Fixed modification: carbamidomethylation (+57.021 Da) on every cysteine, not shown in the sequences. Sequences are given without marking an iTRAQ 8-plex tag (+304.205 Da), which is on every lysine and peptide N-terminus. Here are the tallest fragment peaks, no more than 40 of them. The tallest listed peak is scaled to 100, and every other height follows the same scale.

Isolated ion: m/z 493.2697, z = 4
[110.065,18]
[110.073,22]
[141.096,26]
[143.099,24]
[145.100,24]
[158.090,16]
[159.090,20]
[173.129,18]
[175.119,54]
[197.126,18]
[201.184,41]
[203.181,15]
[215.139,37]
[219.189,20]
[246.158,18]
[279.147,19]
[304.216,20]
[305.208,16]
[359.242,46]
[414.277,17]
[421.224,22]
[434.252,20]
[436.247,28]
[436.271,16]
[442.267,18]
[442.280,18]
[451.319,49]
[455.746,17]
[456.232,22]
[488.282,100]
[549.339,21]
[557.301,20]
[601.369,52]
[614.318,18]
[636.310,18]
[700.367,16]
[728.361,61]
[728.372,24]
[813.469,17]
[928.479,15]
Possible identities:
  HNGNISLDDVIEIAR, 0.90
Error: -2.0 ppm
Backbone bonds with an ion: 6 of 14
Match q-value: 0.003
Order not fixed by the main ion series: N2-V10
Ion assignments: 488.282 (y4); 175.119 (y1); 601.369 (y5); 359.242 (y3); 110.073 (imm. H); 557.301 (y10-17^2); 442.267 (b1); 246.158 (y2); 414.277 (a1); 455.746 (b6-17^2); 158.090 (y1-17)

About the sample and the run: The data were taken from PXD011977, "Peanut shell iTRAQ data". The sample is from Arachis hypogaea. Conditions of this sample: run type: fraction series; material: shell; extract: high-pH reversed-phase peptide fraction; itraq channels: mixed treatment conditions. Enzyme used for proteolysis: trypsin. What were the spectra measured on? TripleTOF 5600.